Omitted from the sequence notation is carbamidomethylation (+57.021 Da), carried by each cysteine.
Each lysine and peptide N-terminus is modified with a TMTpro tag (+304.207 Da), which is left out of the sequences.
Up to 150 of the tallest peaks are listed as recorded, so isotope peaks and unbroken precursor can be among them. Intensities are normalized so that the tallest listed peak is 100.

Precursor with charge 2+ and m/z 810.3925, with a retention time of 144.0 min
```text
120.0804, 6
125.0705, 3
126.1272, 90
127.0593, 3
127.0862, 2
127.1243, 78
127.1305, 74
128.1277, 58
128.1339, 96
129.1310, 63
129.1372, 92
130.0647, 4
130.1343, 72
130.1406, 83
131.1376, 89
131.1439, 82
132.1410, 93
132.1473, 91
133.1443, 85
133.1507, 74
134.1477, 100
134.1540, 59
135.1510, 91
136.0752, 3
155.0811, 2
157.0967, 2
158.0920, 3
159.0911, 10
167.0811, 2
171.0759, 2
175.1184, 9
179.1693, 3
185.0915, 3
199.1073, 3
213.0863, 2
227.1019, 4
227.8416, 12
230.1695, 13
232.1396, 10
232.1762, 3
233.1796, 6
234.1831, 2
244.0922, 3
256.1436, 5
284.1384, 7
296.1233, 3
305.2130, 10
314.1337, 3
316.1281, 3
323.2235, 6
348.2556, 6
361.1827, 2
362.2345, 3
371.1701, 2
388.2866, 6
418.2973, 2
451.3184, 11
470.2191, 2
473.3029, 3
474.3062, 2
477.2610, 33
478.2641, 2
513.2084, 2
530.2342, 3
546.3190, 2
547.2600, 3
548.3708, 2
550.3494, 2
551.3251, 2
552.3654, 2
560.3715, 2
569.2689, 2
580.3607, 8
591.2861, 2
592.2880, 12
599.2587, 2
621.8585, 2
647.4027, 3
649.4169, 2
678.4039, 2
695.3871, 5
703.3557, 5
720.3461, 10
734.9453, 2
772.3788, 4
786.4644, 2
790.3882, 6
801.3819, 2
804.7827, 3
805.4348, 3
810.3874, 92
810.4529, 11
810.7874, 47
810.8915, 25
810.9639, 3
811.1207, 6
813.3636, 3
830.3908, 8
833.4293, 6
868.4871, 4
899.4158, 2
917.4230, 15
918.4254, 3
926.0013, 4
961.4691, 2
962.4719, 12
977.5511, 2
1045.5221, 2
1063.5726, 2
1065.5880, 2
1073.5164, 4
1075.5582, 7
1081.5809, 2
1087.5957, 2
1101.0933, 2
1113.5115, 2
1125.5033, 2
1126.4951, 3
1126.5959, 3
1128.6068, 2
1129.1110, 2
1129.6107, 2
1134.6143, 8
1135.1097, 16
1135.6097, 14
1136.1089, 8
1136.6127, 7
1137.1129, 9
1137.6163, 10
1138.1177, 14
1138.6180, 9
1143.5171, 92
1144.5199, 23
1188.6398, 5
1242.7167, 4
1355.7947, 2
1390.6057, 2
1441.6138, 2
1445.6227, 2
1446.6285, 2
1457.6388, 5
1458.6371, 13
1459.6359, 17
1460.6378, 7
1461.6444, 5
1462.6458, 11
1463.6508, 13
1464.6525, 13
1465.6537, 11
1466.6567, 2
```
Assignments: 175.12 y_1; 232.14 y_2; 361.18 y_3; 547.26 y_4; 830.39 y_6; 917.42 y_7; 1143.52 y_9; 362.23 b_1; 477.26 b_2; 703.36 b_4; 790.39 b_5; 1073.52 b_7; 158.09 y_1-NH3; 530.23 y_4-NH3; 813.36 y_6-NH3; 899.42 y_7-H2O; 1125.50 y_9-H2O; 1126.50 y_9-NH3; 772.38 b_5-H2O; 546.32 a_3; 1045.52 a_7; 801.38 precursor-H2O++; 810.39 precursor++; 296.12 internal PES-H2O; 314.13 internal PES; 371.17 internal SPW; 470.22 internal PWW; 599.26 internal PWWE; 159.09 Imm-W; 305.21 cleaved tag; 126.13 tag reporter; 127.12 tag reporter; 127.13 tag reporter; 128.13 tag reporter; 128.13 tag reporter; 129.13 tag reporter; 129.14 tag reporter; 130.13 tag reporter; 130.14 tag reporter; 131.14 tag reporter; 131.14 tag reporter; 132.14 tag reporter; 132.15 tag reporter; 133.14 tag reporter; 133.15 tag reporter; 134.15 tag reporter; 134.15 tag reporter; 135.15 tag reporter; 478.26 b_2 isotope; 810.89 precursor++ isotope; 918.43 y_7 isotope; 1144.52 y_9 isotope
Call: GDPESPWWEGR
Estimated confidence: secure
Modifications: only the fixed ones; Error: +0.2 ppm; Matched intensity: 78%; Backbone bonds with an ion: 8 of 10; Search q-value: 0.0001; Species: Homo sapiens; Measured neutral mass: 1618.770 Da; Residues the ladder does not order: P3-E4, P6-W7
Further peaks fit a co-eluting peptide: GDDQLELIKDDEK (3+, m/z 810.79): 451.32 y_1; 580.36 y_2; 592.29 b_3; 695.39 y_3; 720.35 b_4; 833.43 b_5; 962.47 b_6; 1075.56 b_7; 1188.64 b_8; 1242.72 y_5; 1355.79 y_6

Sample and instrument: Sample source (organism): Homo sapiens. Conditions of this sample: method: TMTpro 18-plex, Orbitrap HCD MS2. The digest was prepared with trypsin. The peptide ions were fragmented by HCD.